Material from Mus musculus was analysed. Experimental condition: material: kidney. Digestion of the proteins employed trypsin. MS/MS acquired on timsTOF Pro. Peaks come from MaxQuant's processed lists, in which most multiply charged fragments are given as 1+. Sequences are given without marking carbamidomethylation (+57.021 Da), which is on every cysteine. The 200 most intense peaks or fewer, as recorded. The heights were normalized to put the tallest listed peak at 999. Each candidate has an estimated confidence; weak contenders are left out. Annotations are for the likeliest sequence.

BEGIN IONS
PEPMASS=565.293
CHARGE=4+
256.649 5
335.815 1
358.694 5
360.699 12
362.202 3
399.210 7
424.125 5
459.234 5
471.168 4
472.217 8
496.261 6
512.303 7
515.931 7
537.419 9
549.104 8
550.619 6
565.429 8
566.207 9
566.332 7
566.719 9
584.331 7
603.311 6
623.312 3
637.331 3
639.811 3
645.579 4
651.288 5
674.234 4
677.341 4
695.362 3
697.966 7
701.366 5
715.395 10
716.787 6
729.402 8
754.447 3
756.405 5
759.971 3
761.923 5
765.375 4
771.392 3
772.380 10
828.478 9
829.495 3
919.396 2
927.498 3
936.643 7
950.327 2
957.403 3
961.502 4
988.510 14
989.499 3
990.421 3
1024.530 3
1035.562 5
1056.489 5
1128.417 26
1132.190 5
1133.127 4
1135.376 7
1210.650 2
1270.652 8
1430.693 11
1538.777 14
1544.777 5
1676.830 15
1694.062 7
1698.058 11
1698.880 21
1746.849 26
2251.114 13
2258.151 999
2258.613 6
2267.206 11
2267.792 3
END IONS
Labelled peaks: precursor at 2258.151; b12 at 1538.777; b8 at 988.510; y6^2+ at 360.699; y11 at 1430.693; b6 at 715.395; b7 at 828.478; y10 at 1270.652; y3 at 399.210; b11^2+ at 701.366; y4^2+ at 256.649
Interpretation: IRTCAILCHIYHHALHSR (90%)
Modified residues: only the fixed ones
Calculated monoisotopic mass: 2257.1473 Da
Intensity explained: 73%
Bond coverage: 7 of 17
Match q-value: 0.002
Protein: Eukaryotic translation initiation factor 3 subunit C (Eif3c, Q8R1B4)
Precursor neutral mass: 2257.143 Da